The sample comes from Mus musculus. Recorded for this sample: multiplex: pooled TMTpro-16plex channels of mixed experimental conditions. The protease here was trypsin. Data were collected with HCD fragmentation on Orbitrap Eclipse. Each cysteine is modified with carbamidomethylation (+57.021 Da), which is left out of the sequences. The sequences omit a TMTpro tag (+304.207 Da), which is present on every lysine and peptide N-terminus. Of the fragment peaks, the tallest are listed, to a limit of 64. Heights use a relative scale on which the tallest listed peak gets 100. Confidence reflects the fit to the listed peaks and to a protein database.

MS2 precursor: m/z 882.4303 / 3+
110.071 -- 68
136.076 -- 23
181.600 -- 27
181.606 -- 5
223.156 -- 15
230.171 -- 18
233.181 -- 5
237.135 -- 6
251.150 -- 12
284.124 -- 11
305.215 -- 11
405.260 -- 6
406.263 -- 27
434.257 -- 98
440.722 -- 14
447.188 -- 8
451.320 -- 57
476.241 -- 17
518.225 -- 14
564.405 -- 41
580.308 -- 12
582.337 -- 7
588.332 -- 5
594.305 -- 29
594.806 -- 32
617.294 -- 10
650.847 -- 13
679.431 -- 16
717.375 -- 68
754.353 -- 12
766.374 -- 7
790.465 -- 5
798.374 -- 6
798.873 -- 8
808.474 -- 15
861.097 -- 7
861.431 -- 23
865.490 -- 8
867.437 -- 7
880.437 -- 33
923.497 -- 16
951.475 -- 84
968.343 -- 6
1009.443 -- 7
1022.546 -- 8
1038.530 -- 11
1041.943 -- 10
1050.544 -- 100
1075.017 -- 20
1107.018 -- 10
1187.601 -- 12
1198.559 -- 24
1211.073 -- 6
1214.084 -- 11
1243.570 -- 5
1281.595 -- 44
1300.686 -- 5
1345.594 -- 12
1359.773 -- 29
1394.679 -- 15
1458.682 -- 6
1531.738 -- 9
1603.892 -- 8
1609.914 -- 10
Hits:
  EPGEYAVHIM[+15.9949]CDDEDIK | 0.99
Modified residues: oxidation on M10
Theoretical neutral mass: 2644.2646 Da
Precursor mass error: +1.7 ppm
Explained intensity: 78%
Backbone bonds with an ion: 15 of 16
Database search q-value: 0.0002
Protein: Filamin-B (Flnb, Q80X90)
Protein's organism: Mus musculus
Neutral mass: 2644.269 Da
Residues the ladder does not order: P2-G3
Annotated peaks: immonium H at 110.071, immonium Y at 136.076, HI-CO internal at 223.156, VH internal at 237.135, HI internal at 251.150, PGE internal at 284.124, whole tag at 305.215, a1 at 406.263, b1 at 434.257, PGEY internal at 447.188, y1 at 451.320, PGEYA internal at 518.225, y2 at 564.405, b3 at 588.332, b8²⁺ at 594.305, b8²⁺+i at 594.806, PGEYAV internal at 617.294, b9²⁺ at 650.847, y3 at 679.431, b4 at 717.375, y10-CH4SO²⁺ at 766.374, y4-H2O at 790.465, y10²⁺ at 798.374, y10²⁺+i at 798.873, y4 at 808.474, precursor-CH4SO³⁺ at 861.097, b5 at 880.437, y5 at 923.497, b6 at 951.475, a7 at 1022.546, y6 at 1038.530, b7 at 1050.544, b8 at 1187.601, y7 at 1198.559, y8-CH4SO at 1281.595, b9 at 1300.686, y8 at 1345.594, y9-CH4SO at 1394.679, y9 at 1458.682, y10-CH4SO at 1531.738